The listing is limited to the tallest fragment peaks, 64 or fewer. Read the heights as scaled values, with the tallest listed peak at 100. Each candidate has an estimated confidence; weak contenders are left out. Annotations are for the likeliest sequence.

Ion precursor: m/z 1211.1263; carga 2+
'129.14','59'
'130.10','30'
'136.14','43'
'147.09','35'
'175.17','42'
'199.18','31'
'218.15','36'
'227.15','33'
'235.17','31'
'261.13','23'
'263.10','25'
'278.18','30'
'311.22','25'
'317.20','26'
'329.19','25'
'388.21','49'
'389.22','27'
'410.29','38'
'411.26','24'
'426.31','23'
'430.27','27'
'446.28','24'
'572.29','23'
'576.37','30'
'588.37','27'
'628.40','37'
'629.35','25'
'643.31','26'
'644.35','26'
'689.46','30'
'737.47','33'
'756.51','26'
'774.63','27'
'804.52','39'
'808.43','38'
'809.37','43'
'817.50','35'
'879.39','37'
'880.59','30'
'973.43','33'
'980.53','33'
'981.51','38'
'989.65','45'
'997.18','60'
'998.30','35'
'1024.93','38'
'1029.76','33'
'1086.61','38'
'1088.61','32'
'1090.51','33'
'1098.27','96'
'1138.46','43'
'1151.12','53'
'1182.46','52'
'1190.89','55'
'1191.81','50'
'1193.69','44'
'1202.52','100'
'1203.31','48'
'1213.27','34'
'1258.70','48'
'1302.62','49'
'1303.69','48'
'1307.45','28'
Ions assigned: 147.09: y(1) +K | 218.15: y(2) +A | 388.21: y(4) +GL | 588.37: y(6) +AE | 817.50: y(9) +TGA | 973.43: y(10) +R | 1086.61: y(11) +L | 1302.62: y(13) +SE | 809.37: y(16)++ +SEV | 997.18: y(19)++ +FLD | 1098.27: y(21)++ +SD | 227.15: b(2) +LL | 576.37: b(5) +SDF | 689.46: b(6) +L | 804.52: b(7) +D | 129.14: y(1)-H2O | 199.18: a(2) | 1202.52: precursor-H2O++ | 1303.69: y(13) isotope
Best hit: LLSDFLDSEVSELRTGAAEGLAK
Confidence: 99%
Modifications: none; Explained intensity: 36%; Bonds covered: 13 of 22; Protein: Non-SMC condensin I complex, subunit G (Ncapg, E9PWG6); Taxon: Mus musculus; Measured neutral mass: 2420.238 Da

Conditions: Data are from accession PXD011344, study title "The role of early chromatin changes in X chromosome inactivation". Species of origin: Mus musculus. Conditions of this sample: strain: TX1072 female embryonic stem cell line or derived clone; material: embryonic stem cell nuclear extract; extract: anti-FLAG immunoprecipitation, on-bead digest. The sample was digested using trypsin. Instrument: Orbitrap Fusion; fragmentation: HCD. MS2 resolution: low (0.5 m/z tolerance).